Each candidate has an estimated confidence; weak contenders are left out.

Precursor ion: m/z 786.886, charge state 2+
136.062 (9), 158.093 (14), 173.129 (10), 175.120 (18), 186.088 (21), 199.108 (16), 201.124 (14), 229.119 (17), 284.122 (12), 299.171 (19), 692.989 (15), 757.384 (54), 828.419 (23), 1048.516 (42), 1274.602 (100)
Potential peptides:
* NALPEGYAPGEVAER [0.90]
PTMs: none | Molecular formula: C68H105N19O24 | Calculated monoisotopic mass: 1571.7580 Da | Explained intensity: 87% | Bond coverage: 6 of 14 | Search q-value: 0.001 | Observed mass: 1571.757 Da | Residues the ladder does not order: N1-A2, P4-E5, G6-Y7, P9-E14
What each peak is: 158.093 [a2], 175.120 [y1], 186.088 [b2], 201.124 [int EV-CO], 229.119 [int EV], 284.122 [int PEG], 299.171 [b3], 757.384 [y7], 828.419 [y8], 1048.516 [y10], 1274.602 [y12]

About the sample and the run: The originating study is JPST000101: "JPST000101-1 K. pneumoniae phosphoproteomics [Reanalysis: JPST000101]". organism=Klebsiella pneumoniae. Peptides were generated by digestion with trypsin. The measurements were made on TripleTOF 5600.